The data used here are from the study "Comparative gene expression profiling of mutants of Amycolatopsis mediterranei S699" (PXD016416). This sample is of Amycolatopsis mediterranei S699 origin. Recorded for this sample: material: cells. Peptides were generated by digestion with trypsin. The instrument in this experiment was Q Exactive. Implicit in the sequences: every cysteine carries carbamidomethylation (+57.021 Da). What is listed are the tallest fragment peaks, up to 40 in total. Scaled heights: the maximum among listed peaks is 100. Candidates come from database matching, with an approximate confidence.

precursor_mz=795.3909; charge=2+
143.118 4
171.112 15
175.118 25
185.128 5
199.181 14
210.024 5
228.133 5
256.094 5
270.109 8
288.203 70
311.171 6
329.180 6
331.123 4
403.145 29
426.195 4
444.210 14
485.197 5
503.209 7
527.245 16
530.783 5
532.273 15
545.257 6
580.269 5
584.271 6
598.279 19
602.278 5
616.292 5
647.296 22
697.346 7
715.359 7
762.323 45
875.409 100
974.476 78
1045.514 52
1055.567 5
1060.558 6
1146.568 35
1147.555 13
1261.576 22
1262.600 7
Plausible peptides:
- LGGTDTAVLDDEDIR, 0.90
Molecular formula: C65H108N18O28 | Calculated mass: 1588.7580 Da | Precursor mass error: +5.8 ppm | Share of listed intensity explained: 82% | Cleavages seen: 12 of 14 | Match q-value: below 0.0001 | Protein: Thioesterase (RAM_41785, A0A9R0UD88) | Location: 149-163 | Protein's organism: Amycolatopsis mediterranei | Order not fixed by the main ion series: L1-G2, E12-D13
Assigned peaks:
a2	143.118
b2	171.112
y1	175.118
b3	228.133
y2	288.203
b4-H2O	311.171
b4	329.180
int GGTD	331.123
b5-H2O	426.195
b5	444.210
b6-H2O	527.245
y4	532.273
b6	545.257
b7-H2O	598.279
b7	616.292
y5	647.296
b8-H2O	697.346
b8	715.359
y6	762.323
y7	875.409
y8	974.476
y9	1045.514
y10	1146.568
y11	1261.576